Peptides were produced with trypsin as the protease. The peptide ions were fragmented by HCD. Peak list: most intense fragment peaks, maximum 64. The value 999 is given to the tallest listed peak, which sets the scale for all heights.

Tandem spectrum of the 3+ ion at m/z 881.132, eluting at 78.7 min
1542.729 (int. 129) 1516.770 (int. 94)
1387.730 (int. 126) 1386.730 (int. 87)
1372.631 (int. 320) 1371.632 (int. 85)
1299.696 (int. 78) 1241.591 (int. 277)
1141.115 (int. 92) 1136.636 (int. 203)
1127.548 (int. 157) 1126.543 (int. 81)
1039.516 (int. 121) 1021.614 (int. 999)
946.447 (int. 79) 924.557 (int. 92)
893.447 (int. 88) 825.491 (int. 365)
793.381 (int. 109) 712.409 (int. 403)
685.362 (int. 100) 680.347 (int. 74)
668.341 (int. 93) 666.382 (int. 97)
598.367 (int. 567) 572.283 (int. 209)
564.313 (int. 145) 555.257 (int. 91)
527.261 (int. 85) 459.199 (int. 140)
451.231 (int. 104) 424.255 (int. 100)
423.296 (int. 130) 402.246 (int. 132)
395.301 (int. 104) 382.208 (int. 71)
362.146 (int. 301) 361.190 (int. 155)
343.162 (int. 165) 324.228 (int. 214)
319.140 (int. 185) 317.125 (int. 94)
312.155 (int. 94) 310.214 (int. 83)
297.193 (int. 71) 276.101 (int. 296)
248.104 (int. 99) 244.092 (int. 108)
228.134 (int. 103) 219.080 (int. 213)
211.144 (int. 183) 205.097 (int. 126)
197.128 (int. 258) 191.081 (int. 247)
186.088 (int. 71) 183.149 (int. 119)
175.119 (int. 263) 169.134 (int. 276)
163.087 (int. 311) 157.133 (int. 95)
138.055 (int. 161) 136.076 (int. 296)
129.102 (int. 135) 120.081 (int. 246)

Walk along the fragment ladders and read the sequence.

The precursor, m/z 881.132 with charge state 3+, has neutral mass 2640.374 Da.

Starting from water plus a proton (19.018), the y series reads from the C-terminus:
y1 175.119: +156.101 = R
y3 402.246: +227.127 = a gap consistent with A + R, or L/I + N, or Q + V
y5 598.367: +196.121 = a gap consistent with P + V
y6 712.409: +114.042 = N
y7 825.491: +113.082 = L/I
y8 924.557: +99.066 = V
y9 1021.614: +97.057 = P
y10 1136.636: +115.022 = D
y11 1299.696: +163.060 = Y
y12 1386.730: +87.034 = S
The gap from the last y ion to the whole peptide (MH+) is 1254.65, which corresponds to an open gap

The b series goes from the N-terminus, and its starting value is a proton (1.007):
b1 191.081: +190.074 = F with the terminal +43.01
b2 248.104: +57.023 = G
b3 362.146: +114.042 = N
b4 459.199: +97.053 = P
b5 572.283: +113.084 = L/I
b6 685.362: +113.079 = L/I

The complement of y 1386.730 lies 570.30 from b 685.362: an open gap

Result: [+43.0058]-FGNPLL<gap 570.30>SYDPVLN<gap 196.121><gap 227.127>R, incomplete where a mass is shown. I and L are not distinguished.

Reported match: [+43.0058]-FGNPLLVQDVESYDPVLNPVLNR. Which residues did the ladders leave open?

Gap 570.30 -> VQDVE (570.265)
Gap 196.121 -> PV (196.121)
Gap 227.127 -> LN (227.127)
Peptide mass: 2640.355 Da (calculated).

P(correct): 0.90
Annotated peaks: 120.08 is immonium F, 136.08 is immonium Y, 163.09 is a1+, 169.13 is int PV-CO, 175.12 is y1+, 183.15 is int PL-CO, 191.08 is b1+, 197.13 is int PV, 211.14 is int PL, 228.13 is int VQ, 244.09 is int QD, 248.10 is b2+, 310.21 is int PVL, 312.16 is int DPV, 324.23 is int PLL, 343.16 is int VQD, 362.15 is b3+, 382.21 is int GNPL, 402.25 is y3+, 423.30 is int PLLV, 424.26 is int PVLN, 459.20 is b4+, 555.26 is b5-NH3+, 572.28 is b5+, 598.37 is y5+, 666.38 is int PLLVQD, 668.34 is b6-NH3+, 685.36 is b6+, 712.41 is y6+, 825.49 is y7+, 924.56 is y8+, 1021.61 is y9+, 1136.64 is y10+, 1299.70 is y11+, 1386.73 is y12+, 1387.73 is y12+ iso1